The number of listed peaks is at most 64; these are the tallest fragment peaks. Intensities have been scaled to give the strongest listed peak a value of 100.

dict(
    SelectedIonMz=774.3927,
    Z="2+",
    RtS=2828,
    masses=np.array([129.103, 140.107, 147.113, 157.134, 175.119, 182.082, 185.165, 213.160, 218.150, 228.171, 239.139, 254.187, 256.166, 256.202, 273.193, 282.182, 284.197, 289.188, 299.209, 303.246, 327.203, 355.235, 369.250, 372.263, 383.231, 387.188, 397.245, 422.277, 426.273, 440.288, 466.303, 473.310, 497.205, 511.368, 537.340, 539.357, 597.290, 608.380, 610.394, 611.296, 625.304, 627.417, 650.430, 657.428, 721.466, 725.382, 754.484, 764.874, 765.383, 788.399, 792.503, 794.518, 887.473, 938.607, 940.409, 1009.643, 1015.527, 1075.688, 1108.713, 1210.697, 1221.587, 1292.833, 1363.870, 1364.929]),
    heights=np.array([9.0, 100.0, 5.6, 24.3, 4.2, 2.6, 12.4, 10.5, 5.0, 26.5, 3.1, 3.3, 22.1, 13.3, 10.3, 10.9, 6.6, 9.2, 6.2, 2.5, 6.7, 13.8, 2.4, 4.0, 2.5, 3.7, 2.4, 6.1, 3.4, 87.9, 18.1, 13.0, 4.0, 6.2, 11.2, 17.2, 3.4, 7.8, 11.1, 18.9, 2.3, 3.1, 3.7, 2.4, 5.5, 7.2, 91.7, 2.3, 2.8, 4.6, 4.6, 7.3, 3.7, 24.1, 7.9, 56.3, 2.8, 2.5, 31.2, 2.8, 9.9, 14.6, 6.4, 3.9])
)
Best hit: IVNPK(prop)GEEKPSMY
Certainty: low
Lower-ranked matches: nothing close
Matched peaks: y1+ (182.082), a2+ (185.165), b2+ (213.160), a3+ (299.209), b3+ (327.203), y4+ (497.205), b5+ (608.380), y10++ (611.296), y5+ (625.304), p-H2O++ (765.383), y8+ (940.409), y10+ (1221.587)

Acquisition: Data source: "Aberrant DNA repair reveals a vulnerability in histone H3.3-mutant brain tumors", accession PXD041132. Sample from Homo sapiens. Conditions of this sample: strain: U2OS; material: cells (histone gel bands from total extract). Digestion was done with trypsin. Instrument: Q Exactive HF (fragmentation by HCD).